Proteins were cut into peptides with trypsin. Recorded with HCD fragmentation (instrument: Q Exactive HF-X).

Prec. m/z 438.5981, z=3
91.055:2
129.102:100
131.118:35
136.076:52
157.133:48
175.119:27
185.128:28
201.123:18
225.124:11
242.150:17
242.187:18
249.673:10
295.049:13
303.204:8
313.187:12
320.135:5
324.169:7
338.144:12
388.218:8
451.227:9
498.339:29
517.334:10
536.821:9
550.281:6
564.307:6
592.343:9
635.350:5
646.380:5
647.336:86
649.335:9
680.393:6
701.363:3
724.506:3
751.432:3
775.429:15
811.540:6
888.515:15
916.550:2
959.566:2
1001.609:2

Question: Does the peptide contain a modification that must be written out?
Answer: Modifications to report: none.

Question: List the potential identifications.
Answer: LQAILKPMMLR
Assignment confidence: confident

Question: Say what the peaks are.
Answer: y5 647.336; y1 175.119; b2 242.150; y7 888.515; y6 775.429; b3 313.187; b2-17 225.124; y9^2 536.821; y10-17^2 592.343; y6^2 388.218; y5^2 324.169; y4 550.281; y8 1001.609

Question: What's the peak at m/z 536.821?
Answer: The ion observed at m/z 536.821 is y9^2. It represents the last 9 residues (AILKPMMLR), charge 2+.

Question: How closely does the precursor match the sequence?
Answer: The calculated m/z equals 438.5980; accordingly, the error equals +0.1 ppm.

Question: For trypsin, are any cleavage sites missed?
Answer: The peptide contains none.